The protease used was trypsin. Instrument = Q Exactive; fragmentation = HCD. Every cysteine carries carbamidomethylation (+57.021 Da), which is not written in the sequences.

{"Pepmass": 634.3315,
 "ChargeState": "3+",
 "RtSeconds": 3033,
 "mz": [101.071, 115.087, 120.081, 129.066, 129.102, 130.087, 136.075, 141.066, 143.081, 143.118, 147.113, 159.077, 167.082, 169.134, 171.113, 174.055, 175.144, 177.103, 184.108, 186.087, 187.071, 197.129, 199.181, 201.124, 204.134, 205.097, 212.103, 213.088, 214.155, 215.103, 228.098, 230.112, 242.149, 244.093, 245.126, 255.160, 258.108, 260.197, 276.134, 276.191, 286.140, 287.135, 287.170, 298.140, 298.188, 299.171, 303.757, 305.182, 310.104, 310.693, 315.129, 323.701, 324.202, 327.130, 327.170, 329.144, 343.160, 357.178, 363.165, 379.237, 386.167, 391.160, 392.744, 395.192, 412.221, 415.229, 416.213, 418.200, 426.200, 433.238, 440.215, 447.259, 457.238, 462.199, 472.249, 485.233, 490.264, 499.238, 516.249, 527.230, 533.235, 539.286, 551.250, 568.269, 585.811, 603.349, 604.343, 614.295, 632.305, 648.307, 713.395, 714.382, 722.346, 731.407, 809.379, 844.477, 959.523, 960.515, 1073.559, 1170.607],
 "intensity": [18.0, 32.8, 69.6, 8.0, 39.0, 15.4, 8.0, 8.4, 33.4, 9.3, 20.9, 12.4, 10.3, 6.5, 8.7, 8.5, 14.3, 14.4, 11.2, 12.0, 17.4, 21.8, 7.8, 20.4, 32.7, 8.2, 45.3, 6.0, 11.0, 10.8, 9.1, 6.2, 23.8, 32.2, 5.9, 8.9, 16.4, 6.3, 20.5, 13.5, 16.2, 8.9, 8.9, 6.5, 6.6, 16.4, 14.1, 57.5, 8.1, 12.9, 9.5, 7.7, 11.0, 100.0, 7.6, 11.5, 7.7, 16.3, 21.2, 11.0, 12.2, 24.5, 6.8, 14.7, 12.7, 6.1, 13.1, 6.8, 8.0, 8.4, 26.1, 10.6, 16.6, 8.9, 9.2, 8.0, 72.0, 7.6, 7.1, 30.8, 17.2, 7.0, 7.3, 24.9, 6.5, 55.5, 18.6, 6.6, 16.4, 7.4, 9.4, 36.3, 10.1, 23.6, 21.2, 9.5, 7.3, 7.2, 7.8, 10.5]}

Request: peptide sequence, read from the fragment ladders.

For the precursor at m/z 634.3315 in charge state 3+, the neutral mass is 1899.973 Da.

y series, reading in from the C-terminus, initial value water plus a proton (19.018):
y1 147.113: +128.095 = K
y2 204.134: +57.021 = G
y3 305.182: +101.048 = T
y4 433.238: +128.056 = Q
y5 490.264: +57.026 = G
y6 603.349: +113.085 = L/I
y7 731.407: +128.058 = Q
y8 844.477: +113.070 = L/I
y9 959.523: +115.046 = D
y10 1073.559: +114.036 = N
y11 1170.607: +97.048 = P
Difference between MH+ and the last y ion: 730.37 = a gap, left open

Start at 1.007 (a proton) and follow the b series from the N-terminus:
b2 143.081: +142.074 = a gap consistent with A + A
b3 242.149: +99.068 = V
b4 357.178: +115.029 = D
b ion 485.233: +128.055 = a gap that fits Q, or A + G (order open)
b ion 632.305: +147.072 = F

The complement of y 1170.607 lies 99.08 from b 632.305: V

These singly charged ions give only part of the sequence: [142.074]VD[128.055]FVPNDLQLGQTGK. L = Leu or Ile.

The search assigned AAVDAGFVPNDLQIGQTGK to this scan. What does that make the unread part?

142.074: AA, 142.074 by calculation
128.055: AG, 128.059 by calculation
Peptide mass: 1899.969 Da (calculated).

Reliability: 0.99
Peak identities:
101.071  imm. Q
115.087  a2
120.081  imm. F
129.102  y1-H2O
130.087  y1-NH3
143.081  b2
147.113  y1
204.134  y2
214.155  a3
242.149  b3
244.093  int. DAG
276.134  int. AGF
286.140  int. AVD
287.135  int. GQT
287.170  y3-H2O
299.171  int. QIG
305.182  y3
327.130  int. PND
343.160  int. NDL
357.178  b4
391.160  int. DAGF
415.229  y4-H2O
416.213  y4-NH3
426.200  int. VPND
433.238  y4
440.215  int. PNDL
457.238  a6
472.249  y5-H2O
485.233  b6
490.264  y5
568.269  int. PNDLQ
585.811  y11^2
603.349  y6
614.295  b7-H2O
632.305  b7
713.395  y7-H2O
714.382  y7-NH3
731.407  y7
844.477  y8
959.523  y9
1073.559  y10
1170.607  y11